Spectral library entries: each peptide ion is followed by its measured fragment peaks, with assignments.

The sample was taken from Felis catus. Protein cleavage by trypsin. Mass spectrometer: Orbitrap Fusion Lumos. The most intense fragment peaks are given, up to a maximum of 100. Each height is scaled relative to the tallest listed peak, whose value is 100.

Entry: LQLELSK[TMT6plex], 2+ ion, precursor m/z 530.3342
mz 101.071 intens 4 [Imm-Q]
mz 102.055 intens 9 [Imm-E]
mz 110.071 intens 7
mz 120.080 intens 12
mz 133.042 intens 4
mz 136.075 intens 5
mz 145.060 intens 2
mz 155.117 intens 3
mz 158.092 intens 4
mz 173.128 intens 4 [internal LS-CO]
mz 175.118 intens 18
mz 176.159 intens 2
mz 183.112 intens 4 [internal LS-H2O]
mz 183.148 intens 3
mz 186.503 intens 2
mz 189.355 intens 2
mz 195.075 intens 2
mz 197.128 intens 4
mz 200.139 intens 17
mz 201.123 intens 3 [internal LS]
mz 204.413 intens 2
mz 208.096 intens 4
mz 213.086 intens 3
mz 214.154 intens 7 [a2]
mz 215.138 intens 9 [internal LE-CO]
mz 224.139 intens 2 [b2-H2O]
mz 225.123 intens 20 [b2-NH3]
mz 228.133 intens 5
mz 230.169 intens 36 [tag ion]
mz 242.149 intens 61 [b2]
mz 243.133 intens 12 [internal LE]
mz 252.169 intens 4
mz 256.358 intens 2
mz 272.171 intens 2
mz 274.187 intens 8
mz 288.202 intens 3
mz 297.695 intens 2
mz 301.243 intens 6
mz 329.238 intens 6
mz 333.197 intens 2
mz 339.238 intens 3
mz 344.166 intens 2
mz 354.164 intens 3
mz 355.233 intens 8 [b3]
mz 356.216 intens 4 [internal LEL]
mz 357.157 intens 3
mz 371.191 intens 4 [internal QLE]
mz 375.234 intens 17
mz 376.275 intens 63 [y1]
mz 388.238 intens 3
mz 445.259 intens 7
mz 457.295 intens 5
mz 459.239 intens 2
mz 459.278 intens 3
mz 463.306 intens 66 [y2]
mz 464.786 intens 5 [y6-H2O 2+]
mz 473.292 intens 3
mz 473.327 intens 4
mz 484.277 intens 7 [b4]
mz 486.266 intens 3
mz 487.308 intens 3
mz 489.359 intens 7
mz 495.312 intens 3
mz 504.276 intens 8
mz 512.096 intens 2
mz 512.338 intens 7
mz 521.855 intens 2
mz 543.257 intens 2
mz 560.357 intens 2
mz 570.377 intens 4
mz 571.383 intens 5
mz 572.246 intens 2
mz 576.390 intens 55 [y3]
mz 576.441 intens 3
mz 586.349 intens 2
mz 602.444 intens 2
mz 603.446 intens 3
mz 615.306 intens 3
mz 633.318 intens 5
mz 658.371 intens 2
mz 684.465 intens 5
mz 685.328 intens 2
mz 687.423 intens 6 [y4-H2O]
mz 705.432 intens 60 [y4]
mz 714.474 intens 3
mz 730.498 intens 3
mz 731.502 intens 8
mz 788.364 intens 2
mz 800.503 intens 3 [y5-H2O]
mz 805.367 intens 5
mz 813.027 intens 2
mz 818.515 intens 100 [y5]
mz 830.448 intens 3
mz 830.572 intens 3
mz 901.608 intens 15
mz 904.613 intens 8
mz 905.612 intens 15
mz 929.546 intens 8 [y6-NH3]
mz 956.559 intens 2
mz 1009.705 intens 2
Confidence in the match: almost certain, 98%

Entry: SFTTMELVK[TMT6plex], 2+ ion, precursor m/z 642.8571
mz 102.055 intens 2 [Imm-E]
mz 104.053 intens 4 [Imm-M]
mz 110.071 intens 5
mz 120.080 intens 17 [Imm-F]
mz 133.042 intens 2
mz 136.075 intens 3
mz 157.097 intens 6
mz 175.107 intens 3 [internal TT-CO]
mz 175.155 intens 2
mz 178.241 intens 3
mz 185.091 intens 12 [internal TT-H2O]
mz 188.159 intens 2
mz 203.102 intens 6 [internal TT]
mz 205.100 intens 6 [internal TM-CO]
mz 207.112 intens 47 [a2]
mz 208.243 intens 2
mz 211.456 intens 2
mz 226.118 intens 2
mz 230.169 intens 49 [tag ion]
mz 233.094 intens 8 [internal TM]
mz 235.107 intens 28 [b2]
mz 239.140 intens 3
mz 245.128 intens 4
mz 248.180 intens 3
mz 249.122 intens 2 [internal FT]
mz 261.090 intens 10 [internal ME]
mz 263.137 intens 2
mz 273.123 intens 3
mz 313.242 intens 2
mz 315.258 intens 12
mz 316.131 intens 6
mz 317.183 intens 2
mz 318.144 intens 15 [b3-H2O]
mz 332.159 intens 2
mz 336.154 intens 7 [b3]
mz 343.253 intens 23
mz 358.154 intens 2
mz 360.375 intens 2
mz 362.137 intens 7 [internal TME]
mz 365.709 intens 5
mz 374.171 intens 10 [internal MEL]
mz 375.126 intens 2
mz 376.275 intens 100 [y1]
mz 385.157 intens 2
mz 401.181 intens 16
mz 402.213 intens 5
mz 419.192 intens 19 [b4-H2O]
mz 427.165 intens 4
mz 431.244 intens 4
mz 437.201 intens 3 [b4]
mz 441.338 intens 3
mz 442.322 intens 29
mz 445.174 intens 2
mz 457.206 intens 4
mz 463.185 intens 5 [internal TTME]
mz 471.765 intens 3
mz 474.338 intens 3
mz 475.343 intens 85 [y2]
mz 505.317 intens 3
mz 527.410 intens 2
mz 532.221 intens 4
mz 536.303 intens 3
mz 536.687 intens 2
mz 550.235 intens 5 [b5-H2O]
mz 555.405 intens 29
mz 572.282 intens 4
mz 575.299 intens 2
mz 588.427 intens 63 [y3]
mz 610.872 intens 5
mz 619.360 intens 10
mz 627.365 intens 3
mz 633.358 intens 14
mz 661.261 intens 4
mz 679.276 intens 3 [b6-H2O]
mz 697.282 intens 3 [b6]
mz 699.459 intens 10 [y4-H2O]
mz 715.422 intens 4
mz 717.395 intens 3
mz 717.469 intens 64 [y4]
mz 717.541 intens 3
mz 730.411 intens 73
mz 739.277 intens 2
mz 756.403 intens 9
mz 758.422 intens 4
mz 764.160 intens 2
mz 778.975 intens 2
mz 806.468 intens 2
mz 809.073 intens 2
mz 814.489 intens 3
mz 843.494 intens 11
mz 845.468 intens 5
mz 848.508 intens 39 [y5]
mz 867.516 intens 3
mz 903.468 intens 3
mz 942.529 intens 7
mz 949.556 intens 27 [y6]
mz 1033.519 intens 3
mz 1050.602 intens 10 [y7]
mz 1126.677 intens 5
mz 1130.690 intens 2
Confidence in the match: almost certain, 99%